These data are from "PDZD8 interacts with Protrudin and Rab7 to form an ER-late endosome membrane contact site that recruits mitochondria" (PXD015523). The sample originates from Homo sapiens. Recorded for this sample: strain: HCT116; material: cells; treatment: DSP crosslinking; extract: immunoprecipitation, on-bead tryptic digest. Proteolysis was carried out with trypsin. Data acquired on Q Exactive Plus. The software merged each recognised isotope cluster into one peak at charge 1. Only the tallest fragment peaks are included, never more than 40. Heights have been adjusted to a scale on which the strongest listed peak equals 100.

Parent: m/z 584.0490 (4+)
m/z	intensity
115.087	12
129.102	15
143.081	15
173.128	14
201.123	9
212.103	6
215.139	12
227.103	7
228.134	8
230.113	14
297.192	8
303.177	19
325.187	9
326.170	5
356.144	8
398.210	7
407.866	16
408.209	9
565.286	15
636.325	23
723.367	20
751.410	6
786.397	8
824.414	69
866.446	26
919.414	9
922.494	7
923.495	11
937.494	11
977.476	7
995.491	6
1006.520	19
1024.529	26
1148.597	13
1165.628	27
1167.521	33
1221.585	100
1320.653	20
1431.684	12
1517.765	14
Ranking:
1. EKTAELNVQVPEEPTHLDQR	90%
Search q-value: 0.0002
Source protein: Transport and Golgi organization protein 1 homolog (MIA3, Q5JRA6)
Protein positions: 1069-1088
Protein's organism: Homo sapiens
Annotation:
115.087	12	?
129.102	15	?
143.081	15	?
173.128	14	?
201.123	9	?
212.103	6	?
215.139	12	?
227.103	7	PE internal
228.134	8	LN internal
230.113	14	?
297.192	8	?
303.177	19	y(2)+
325.187	9	QVP internal
326.170	5	VPE internal
356.144	8	PEE internal
398.210	7	?
407.866	16	y(10)+++
408.209	9	?
565.286	15	?
636.325	23	?
723.367	20	?
751.410	6	?
786.397	8	b(7)+
824.414	69	b(15)-H2O++
866.446	26	y(7)+
919.414	9	?
922.494	7	?
923.495	11	?
937.494	11	?
977.476	7	y(8)-H2O+
995.491	6	y(8)+
1006.520	19	?
1024.529	26	?
1148.597	13	?
1165.628	27	?
1167.521	33	?
1221.585	100	y(10)+
1320.653	20	y(11)+
1431.684	12	y(12)-NH3+
1517.765	14	?